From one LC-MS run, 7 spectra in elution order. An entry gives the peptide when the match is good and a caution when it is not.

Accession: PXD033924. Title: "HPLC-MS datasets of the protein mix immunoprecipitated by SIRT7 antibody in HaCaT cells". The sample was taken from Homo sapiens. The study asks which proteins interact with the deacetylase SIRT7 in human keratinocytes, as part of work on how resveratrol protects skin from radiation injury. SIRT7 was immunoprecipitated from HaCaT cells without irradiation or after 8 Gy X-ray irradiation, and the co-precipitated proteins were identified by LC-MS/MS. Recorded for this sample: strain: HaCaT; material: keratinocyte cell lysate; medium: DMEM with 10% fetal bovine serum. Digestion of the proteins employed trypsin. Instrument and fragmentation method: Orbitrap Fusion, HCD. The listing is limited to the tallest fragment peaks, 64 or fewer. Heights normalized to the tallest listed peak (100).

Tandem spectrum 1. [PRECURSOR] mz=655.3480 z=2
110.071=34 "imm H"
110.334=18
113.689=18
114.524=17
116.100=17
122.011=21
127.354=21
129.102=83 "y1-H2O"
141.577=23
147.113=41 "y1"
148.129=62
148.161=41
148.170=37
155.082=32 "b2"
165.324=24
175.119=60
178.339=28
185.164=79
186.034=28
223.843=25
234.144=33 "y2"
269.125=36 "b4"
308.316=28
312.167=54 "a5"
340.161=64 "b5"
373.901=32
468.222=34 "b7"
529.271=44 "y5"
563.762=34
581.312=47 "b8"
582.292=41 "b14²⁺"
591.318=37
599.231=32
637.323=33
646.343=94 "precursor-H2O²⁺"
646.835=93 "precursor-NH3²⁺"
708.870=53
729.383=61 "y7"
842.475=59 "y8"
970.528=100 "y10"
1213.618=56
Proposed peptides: {"PGGGAGAITVASHSK": "near certain, 99%"}
Precursor error: +2.2 ppm
Share of listed intensity explained: 54%
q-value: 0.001
Precursor neutral mass: 1308.681 Da

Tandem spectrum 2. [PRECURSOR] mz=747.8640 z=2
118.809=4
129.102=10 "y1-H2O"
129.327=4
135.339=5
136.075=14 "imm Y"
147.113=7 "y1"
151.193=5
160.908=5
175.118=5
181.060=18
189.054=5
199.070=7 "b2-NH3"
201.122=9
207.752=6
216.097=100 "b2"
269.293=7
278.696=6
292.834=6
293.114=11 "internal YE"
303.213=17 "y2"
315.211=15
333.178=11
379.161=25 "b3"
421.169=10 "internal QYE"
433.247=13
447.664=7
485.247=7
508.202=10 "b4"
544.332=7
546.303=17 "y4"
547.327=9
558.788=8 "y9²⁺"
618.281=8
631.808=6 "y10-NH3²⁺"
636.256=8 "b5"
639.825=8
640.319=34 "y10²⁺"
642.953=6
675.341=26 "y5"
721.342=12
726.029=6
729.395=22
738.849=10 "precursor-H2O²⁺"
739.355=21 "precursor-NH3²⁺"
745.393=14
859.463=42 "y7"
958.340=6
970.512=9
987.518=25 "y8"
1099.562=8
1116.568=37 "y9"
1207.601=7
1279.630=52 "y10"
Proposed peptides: {"SQYEQLAEQN(deam)RK": "very likely, 90%", "SQYEQLAEQ(deam)NRK": "long shot, 5%"}
The doubt is over which residue is modified.
Precursor error: +1.6 ppm
Share of listed intensity explained: 66%
Precursor neutral mass: 1493.713 Da

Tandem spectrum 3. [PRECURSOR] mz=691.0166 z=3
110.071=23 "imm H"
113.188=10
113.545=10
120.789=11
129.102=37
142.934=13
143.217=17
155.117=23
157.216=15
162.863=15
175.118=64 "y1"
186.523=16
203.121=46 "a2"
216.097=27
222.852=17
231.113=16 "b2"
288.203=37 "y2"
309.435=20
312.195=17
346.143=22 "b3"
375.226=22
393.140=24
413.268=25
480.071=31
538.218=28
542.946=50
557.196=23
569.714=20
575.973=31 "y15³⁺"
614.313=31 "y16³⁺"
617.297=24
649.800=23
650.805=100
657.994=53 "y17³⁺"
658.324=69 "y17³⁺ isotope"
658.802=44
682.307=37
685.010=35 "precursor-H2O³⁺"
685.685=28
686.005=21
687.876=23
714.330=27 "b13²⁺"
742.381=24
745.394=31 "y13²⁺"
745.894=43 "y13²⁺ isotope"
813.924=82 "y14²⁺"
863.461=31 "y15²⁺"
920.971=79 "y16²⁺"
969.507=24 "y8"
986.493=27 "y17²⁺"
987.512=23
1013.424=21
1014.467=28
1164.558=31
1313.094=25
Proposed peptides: {"VMDVHDGKVVSTHEQVLR with a sodium ion in place of a proton (+21.982 Da); the site is not settled": "very likely, 90%"}
Precursor neutral mass: 2070.028 Da

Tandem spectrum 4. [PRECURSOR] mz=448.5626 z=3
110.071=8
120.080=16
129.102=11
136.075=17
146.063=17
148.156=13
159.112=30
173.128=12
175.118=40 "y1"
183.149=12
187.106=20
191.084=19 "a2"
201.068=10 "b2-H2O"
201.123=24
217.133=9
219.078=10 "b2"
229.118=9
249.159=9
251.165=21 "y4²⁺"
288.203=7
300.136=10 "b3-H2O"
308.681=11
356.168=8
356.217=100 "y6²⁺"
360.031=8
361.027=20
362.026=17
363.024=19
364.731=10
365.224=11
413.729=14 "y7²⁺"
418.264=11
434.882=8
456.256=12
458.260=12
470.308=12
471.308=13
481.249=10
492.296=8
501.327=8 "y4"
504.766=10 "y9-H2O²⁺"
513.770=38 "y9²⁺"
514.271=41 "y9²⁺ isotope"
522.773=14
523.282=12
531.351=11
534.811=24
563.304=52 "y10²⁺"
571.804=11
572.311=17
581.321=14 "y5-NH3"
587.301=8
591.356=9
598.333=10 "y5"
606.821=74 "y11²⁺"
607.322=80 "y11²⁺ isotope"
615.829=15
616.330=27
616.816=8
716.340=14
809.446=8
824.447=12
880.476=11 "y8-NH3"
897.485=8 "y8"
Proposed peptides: {"MSVEADIN(-nh3)GLRR": "likely, 75%"}
Precursor neutral mass: 1342.666 Da

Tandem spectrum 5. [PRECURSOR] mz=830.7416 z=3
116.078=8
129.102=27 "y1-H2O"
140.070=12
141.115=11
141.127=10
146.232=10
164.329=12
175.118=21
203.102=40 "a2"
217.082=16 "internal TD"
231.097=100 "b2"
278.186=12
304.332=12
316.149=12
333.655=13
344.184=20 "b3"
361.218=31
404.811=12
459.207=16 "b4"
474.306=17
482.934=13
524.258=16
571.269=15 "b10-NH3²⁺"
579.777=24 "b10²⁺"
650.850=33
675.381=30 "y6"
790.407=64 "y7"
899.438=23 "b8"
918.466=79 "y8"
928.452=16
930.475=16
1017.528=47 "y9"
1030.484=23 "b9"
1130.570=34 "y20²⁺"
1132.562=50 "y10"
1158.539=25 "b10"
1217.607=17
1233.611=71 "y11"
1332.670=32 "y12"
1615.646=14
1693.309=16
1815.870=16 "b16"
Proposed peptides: {"TEIDKPSQMQVTDVQDNSIS(fo)VK": "likely, 75%", "TEIDKPSQMQVTDVQDNS(fo)ISVK": "long shot, 15%"}
The doubt is over which residue is modified.
Precursor neutral mass: 2489.203 Da

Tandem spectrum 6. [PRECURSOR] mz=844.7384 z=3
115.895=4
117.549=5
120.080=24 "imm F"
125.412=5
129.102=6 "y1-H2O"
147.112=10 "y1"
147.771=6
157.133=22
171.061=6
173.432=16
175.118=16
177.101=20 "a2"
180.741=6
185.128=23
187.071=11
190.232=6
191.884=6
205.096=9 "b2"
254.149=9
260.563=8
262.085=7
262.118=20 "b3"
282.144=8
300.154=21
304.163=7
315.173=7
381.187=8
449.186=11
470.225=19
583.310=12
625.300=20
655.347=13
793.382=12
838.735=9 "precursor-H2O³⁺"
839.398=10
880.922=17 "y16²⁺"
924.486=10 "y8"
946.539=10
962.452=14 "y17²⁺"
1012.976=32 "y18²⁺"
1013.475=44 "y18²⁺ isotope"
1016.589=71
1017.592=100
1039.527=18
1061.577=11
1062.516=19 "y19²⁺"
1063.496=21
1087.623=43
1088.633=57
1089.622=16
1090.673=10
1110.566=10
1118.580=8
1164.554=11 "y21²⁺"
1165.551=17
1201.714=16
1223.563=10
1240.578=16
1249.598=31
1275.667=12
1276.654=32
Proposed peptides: {"GFGFVTYATVEEVDAAMNARPHK plus a sodium ion in place of a proton (+21.982 Da), site not determined": "toss-up, 40%"}
Precursor neutral mass: 2531.193 Da

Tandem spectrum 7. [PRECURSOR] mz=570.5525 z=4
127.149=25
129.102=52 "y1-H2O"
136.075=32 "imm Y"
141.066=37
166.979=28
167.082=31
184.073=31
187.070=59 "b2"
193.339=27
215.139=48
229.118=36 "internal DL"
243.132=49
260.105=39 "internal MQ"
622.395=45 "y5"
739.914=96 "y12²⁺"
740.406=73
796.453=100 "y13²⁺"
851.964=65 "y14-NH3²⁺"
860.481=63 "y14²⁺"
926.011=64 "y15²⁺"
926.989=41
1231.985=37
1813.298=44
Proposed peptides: {"ADLEMQIEN(deam)LKEELAYLKK": "likely, 80%"}
Precursor neutral mass: 2278.181 Da